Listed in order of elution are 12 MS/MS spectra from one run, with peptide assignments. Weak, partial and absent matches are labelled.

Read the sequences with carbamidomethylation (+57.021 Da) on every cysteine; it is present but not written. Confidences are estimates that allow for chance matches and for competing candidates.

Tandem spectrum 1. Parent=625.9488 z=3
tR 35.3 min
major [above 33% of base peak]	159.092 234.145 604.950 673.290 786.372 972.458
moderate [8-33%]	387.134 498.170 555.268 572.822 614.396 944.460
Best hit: TREGNDLWHEM(ox)QESK [90%]
PTMs: oxidation on M11 | Molecular formula: C77H118N24O29S | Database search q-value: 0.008
Ions assigned: 159.092 (immonium W), 234.145 (y2), 555.268 (b9(2+)), 673.290 (b6), 786.372 (b7), 944.460 (a8), 972.458 (b8)

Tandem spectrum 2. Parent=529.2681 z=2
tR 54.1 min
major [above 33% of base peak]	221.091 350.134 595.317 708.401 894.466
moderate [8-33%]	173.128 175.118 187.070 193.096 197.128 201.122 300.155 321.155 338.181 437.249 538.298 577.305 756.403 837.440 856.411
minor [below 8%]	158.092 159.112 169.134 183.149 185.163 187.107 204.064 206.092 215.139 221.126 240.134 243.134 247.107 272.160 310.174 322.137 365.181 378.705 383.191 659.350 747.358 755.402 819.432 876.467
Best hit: YGELGTVYR [99%]
PTMs: none | Molecular formula: C48H72N12O15 | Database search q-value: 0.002
Ions assigned: 158.092 (y1-NH3), 173.128 (int TV-CO), 175.118 (y1), 187.070 (int GE), 193.096 (a2), 201.122 (int TV), 215.139 (int EL-CO), 221.091 (b2), 243.134 (int EL), 272.160 (int LGT), 300.155 (int GEL), 321.155 (y2-NH3), 322.137 (a3), 338.181 (y2), 350.134 (b3), 437.249 (y3), 538.298 (y4), 577.305 (y5-H2O), 595.317 (y5), 708.401 (y6), 819.432 (y7-H2O), 837.440 (y7), 894.466 (y8)

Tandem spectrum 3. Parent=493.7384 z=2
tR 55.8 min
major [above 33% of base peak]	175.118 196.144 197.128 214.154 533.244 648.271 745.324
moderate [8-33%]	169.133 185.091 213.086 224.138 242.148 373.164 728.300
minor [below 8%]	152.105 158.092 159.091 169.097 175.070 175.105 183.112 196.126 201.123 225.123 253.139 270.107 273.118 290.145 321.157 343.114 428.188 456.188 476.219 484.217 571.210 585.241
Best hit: QLPDGWDR [95%]
PTMs: none | Molecular formula: C43H63N13O14 | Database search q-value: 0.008
Ions assigned: 158.092 (y1-NH3), 159.091 (immonium W), 175.118 (y1), 185.091 (int PD-CO), 213.086 (int PD), 214.154 (a2), 224.138 (b2-H2O), 225.123 (b2-NH3), 242.148 (b2), 270.107 (int PDG), 273.118 (y2-NH3), 290.145 (y2), 373.164 (y6(2+)), 456.188 (int PDGW), 476.219 (y3), 533.244 (y4), 571.210 (int PDGWD), 648.271 (y5), 728.300 (y6-NH3), 745.324 (y6)

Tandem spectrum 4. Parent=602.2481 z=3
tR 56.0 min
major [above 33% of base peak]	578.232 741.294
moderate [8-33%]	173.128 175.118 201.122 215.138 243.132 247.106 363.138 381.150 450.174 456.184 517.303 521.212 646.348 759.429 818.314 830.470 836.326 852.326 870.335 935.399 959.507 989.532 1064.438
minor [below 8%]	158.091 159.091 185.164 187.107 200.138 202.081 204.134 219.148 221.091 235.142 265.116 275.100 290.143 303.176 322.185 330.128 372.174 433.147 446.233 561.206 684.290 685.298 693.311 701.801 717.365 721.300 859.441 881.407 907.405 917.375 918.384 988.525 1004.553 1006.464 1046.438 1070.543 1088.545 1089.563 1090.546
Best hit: ENHPGWDVEYGACDR [99%]
PTMs: only the fixed ones | Molecular formula: C76H105N23O27S | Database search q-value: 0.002
Ions assigned: 158.091 (y1-NH3), 159.091 (immonium W), 175.118 (y1), 221.091 (int YG), 290.143 (y2), 363.138 (b3-H2O), 381.150 (b3), 433.147 (y3-NH3), 450.174 (y3), 456.184 (int PGWD), 521.212 (y4), 561.206 (y5-NH3), 578.232 (y5), 684.290 (int PGWDVE), 721.300 (b6), 741.294 (y6), 818.314 (b7-H2O), 836.326 (b7), 852.326 (y7-H2O), 870.335 (y7), 907.405 (a8), 935.399 (b8), 1064.438 (b9)

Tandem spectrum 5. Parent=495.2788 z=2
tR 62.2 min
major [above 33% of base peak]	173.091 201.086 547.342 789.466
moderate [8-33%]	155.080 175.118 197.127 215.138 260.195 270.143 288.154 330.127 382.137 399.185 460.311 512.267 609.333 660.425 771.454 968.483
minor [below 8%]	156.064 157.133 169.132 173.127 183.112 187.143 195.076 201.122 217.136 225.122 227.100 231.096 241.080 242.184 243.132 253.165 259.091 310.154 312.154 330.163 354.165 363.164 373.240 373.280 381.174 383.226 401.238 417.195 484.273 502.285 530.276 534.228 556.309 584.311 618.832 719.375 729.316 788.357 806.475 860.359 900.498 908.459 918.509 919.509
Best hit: AEEISSIIK [98%]
PTMs: none | Molecular formula: C43H76N10O16 | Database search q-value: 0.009
Ions assigned: 173.091 (a2), 173.127 (int IS-CO), 183.112 (int IS-H2O), 201.086 (b2), 201.122 (int IS), 215.138 (int EI-CO), 225.122 (int EI-H2O), 231.096 (int EE-CO), 241.080 (int EE-H2O), 242.184 (y2-H2O), 243.132 (int EI), 259.091 (int EE), 260.195 (y2), 270.143 (int ISS-H2O), 288.154 (int ISS), 312.154 (int EIS-H2O), 330.127 (b3), 330.163 (int EIS), 373.280 (y3), 401.238 (int ISSI), 417.195 (int EISS), 460.311 (y4), 547.342 (y5), 660.425 (y6), 771.454 (y7-H2O), 789.466 (y7), 900.498 (y8-H2O), 918.509 (y8), 919.509 (y8+i)

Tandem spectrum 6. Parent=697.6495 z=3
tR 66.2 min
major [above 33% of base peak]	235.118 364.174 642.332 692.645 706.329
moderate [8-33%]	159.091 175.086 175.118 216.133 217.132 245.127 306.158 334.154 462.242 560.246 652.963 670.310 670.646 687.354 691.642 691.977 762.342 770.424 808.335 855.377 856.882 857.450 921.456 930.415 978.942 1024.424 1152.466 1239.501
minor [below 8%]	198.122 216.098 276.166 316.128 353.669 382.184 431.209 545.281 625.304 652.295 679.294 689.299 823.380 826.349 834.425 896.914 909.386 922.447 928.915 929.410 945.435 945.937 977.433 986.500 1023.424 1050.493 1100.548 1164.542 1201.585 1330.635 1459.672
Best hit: HPFWEETNESKPM(ox)WTR [98%]
PTMs: oxidation on M13 | Molecular formula: C94H131N25O28S | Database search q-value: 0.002
Ions assigned: 159.091 (immonium W), 175.118 (y1), 198.122 (int SK-H2O), 216.098 (int TN), 216.133 (int SK), 217.132 (int PF-CO), 235.118 (b2), 245.127 (int PF), 276.166 (y2), 306.158 (int FW-CO), 316.128 (int WE), 334.154 (int FW), 353.669 (y5(2+)), 364.174 (b3-H2O), 382.184 (b3), 462.242 (y3), 545.281 (y4-CH4SO), 560.246 (int PFWE), 642.332 (y5-CH4SO), 679.294 (b5-H2O), 689.299 (y5-NH3), 691.642 (precursor-H2O(3+)), 691.977 (precursor-NH3(3+)), 706.329 (y5), 762.342 (y12(2+)), 770.424 (y6-CH4SO), 808.335 (b6-H2O), 823.380 (y13-CH4SO(2+)), 826.349 (b6), 834.425 (y6), 855.377 (y13(2+)), 896.914 (y14-CH4SO(2+)), 909.386 (b7-H2O), 921.456 (y7), 928.915 (y14(2+)), 929.410 (y14(2+)+i), 945.435 (y15-CH4SO(2+)), 945.937 (y15-CH4SO(2+)+i), 977.433 (y15(2+)), 986.500 (y8-CH4SO), 1023.424 (b8-H2O), 1024.424 (b8-H2O+i), 1050.493 (y8), 1100.548 (y9-CH4SO), 1152.466 (b9-H2O), 1164.542 (y9), 1201.585 (y10-CH4SO), 1239.501 (b10-H2O), 1330.635 (y11-CH4SO), 1459.672 (y12-CH4SO)

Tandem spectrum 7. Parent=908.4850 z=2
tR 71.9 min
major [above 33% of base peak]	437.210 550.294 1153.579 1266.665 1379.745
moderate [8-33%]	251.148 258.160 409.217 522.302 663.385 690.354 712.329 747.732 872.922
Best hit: GELHLIGATTLDEYRK [60%]; else another sequence or form [40%]
Ions assigned: 251.148 (int LH), 409.217 (a4), 437.210 (b4), 522.302 (a5), 550.294 (b5), 663.385 (b6), 1153.579 (y10), 1266.665 (y11), 1379.745 (y12)

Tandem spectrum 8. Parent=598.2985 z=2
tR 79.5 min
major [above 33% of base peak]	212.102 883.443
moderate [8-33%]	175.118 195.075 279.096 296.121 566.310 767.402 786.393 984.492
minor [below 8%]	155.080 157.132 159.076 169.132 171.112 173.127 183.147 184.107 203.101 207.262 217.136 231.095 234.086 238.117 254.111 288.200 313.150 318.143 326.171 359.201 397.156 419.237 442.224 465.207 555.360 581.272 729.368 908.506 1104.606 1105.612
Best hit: NPTPGYFMLR [99%]
PTMs: none | Molecular formula: C55H82N14O14S | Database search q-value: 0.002
Ions assigned: 155.080 (int PG), 175.118 (y1), 184.107 (a2), 195.075 (b2-NH3), 212.102 (b2), 288.200 (y2), 296.121 (b3-NH3), 313.150 (b3), 318.143 (int PGY), 419.237 (y3), 442.224 (y7(2+)), 465.207 (int PGYF), 566.310 (y4), 729.368 (y5), 786.393 (y6), 883.443 (y7), 984.492 (y8)

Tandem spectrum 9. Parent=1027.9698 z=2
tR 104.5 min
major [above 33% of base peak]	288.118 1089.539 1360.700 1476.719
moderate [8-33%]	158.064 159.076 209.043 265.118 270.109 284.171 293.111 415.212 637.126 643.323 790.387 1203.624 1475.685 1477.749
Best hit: TGEYEDGTLGEIFLDMHK [90%]
PTMs: none | Molecular formula: C90H135N21O32S | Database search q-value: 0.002
Ions assigned: 159.076 (b2), 265.118 (int EY-CO), 270.109 (b3-H2O), 284.171 (y2), 288.118 (b3), 293.111 (int EY), 415.212 (y3), 643.323 (y5), 790.387 (y6), 1089.539 (y9), 1360.700 (y12)

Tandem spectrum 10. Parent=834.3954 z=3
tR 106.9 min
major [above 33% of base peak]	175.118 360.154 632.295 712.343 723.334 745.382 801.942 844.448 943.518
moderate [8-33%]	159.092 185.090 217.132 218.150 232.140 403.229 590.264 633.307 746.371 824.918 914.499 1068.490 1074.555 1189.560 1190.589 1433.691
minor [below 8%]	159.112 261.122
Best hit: GYKEEGTTTTPFDMVVLNDLDR [90%]
PTMs: none | Molecular formula: C108H169N27O39S | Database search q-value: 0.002
Ions assigned: 175.118 (y1), 360.154 (int PFD), 403.229 (y3), 590.264 (int PFDMV), 632.295 (y5), 745.382 (y6), 844.448 (y7), 943.518 (y8), 1068.490 (b10), 1074.555 (y9), 1433.691 (y12)

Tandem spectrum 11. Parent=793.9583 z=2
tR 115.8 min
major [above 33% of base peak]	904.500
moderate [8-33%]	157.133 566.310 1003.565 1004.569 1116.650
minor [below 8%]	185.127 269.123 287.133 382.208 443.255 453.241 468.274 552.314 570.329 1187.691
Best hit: unknown

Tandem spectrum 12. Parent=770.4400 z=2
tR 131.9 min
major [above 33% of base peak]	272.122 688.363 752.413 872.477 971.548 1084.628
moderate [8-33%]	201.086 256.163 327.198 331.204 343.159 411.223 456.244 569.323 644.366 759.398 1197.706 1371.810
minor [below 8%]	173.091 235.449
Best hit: AEAALLLIDAVEGVR [90%]
PTMs: none | Molecular formula: C68H118N18O22 | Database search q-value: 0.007
Ions assigned: 173.091 (a2), 201.086 (b2), 256.163 (int AAL), 272.122 (b3), 331.204 (y3), 343.159 (b4), 456.244 (b5), 569.323 (b6), 971.548 (y9), 1084.628 (y10), 1197.706 (y11)

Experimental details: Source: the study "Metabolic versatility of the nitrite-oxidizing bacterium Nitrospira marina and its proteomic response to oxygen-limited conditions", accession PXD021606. The sample was obtained from Nitrospira marina Nb-295. Proteolysis: trypsin. These spectra were measured on Q Exactive.